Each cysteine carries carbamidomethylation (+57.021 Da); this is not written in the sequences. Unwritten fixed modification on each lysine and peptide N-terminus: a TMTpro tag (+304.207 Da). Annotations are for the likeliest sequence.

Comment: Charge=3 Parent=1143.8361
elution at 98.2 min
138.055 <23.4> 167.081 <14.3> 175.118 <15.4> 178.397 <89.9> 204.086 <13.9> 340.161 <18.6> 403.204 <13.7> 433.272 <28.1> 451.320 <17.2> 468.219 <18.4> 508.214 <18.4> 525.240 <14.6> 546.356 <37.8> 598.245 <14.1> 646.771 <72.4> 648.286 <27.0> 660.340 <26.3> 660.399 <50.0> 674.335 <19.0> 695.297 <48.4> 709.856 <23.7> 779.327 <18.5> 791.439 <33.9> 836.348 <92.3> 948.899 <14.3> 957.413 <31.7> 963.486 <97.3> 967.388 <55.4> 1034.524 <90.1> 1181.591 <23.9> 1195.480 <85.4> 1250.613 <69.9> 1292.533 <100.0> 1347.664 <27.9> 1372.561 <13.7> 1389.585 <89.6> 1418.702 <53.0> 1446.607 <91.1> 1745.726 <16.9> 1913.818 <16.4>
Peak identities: 175.12 y1, 403.20 y3, 648.29 y5, 779.33 y6, 836.35 y7, 967.39 y8, 1195.48 y10, 598.25 y10++, 1292.53 y11, 646.77 y11++, 1389.59 y12, 695.30 y12++, 1446.61 y13, 1745.73 y16, 1913.82 y18, 957.41 y18++, 433.27 b2, 546.36 b3, 660.40 b4, 791.44 b5, 963.49 b7, 1034.52 b8, 1181.59 b9, 1372.56 y12-NH3, 948.90 y18-NH3++, 1250.61 b10-H3PO4, 1347.66 b11-H3PO4, 1418.70 b12-H3PO4, 340.16 internal PAGN, 468.22 internal PAGNQ, 525.24 internal PAGNQG
Match: GAINMGDAFS[Phospho]PAPAGNQGPPPMMGMNMNNR, 99%
Mods: phosphorylation on S10
Molecular formula: C133[13C]7H223N40[15N]2O46PS5
Share of listed intensity explained: 85%
Bond coverage: 19 of 29
Protein: Paraspeckle component 1 (PSPC1, Q8WXF1)
Taxon: Homo sapiens
Observed mass: 3428.486 Da
Stretches of unproven order: G1-A2, G6-D7, S10-A12, P13-A14, G15-Q17, P21-M22, N26-M27

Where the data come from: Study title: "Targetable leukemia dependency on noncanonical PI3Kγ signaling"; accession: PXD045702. Organism(s): Homo sapiens. Proteolysis was carried out with trypsin. Acquisition details: instrument Orbitrap Fusion Lumos, fragmentation HCD.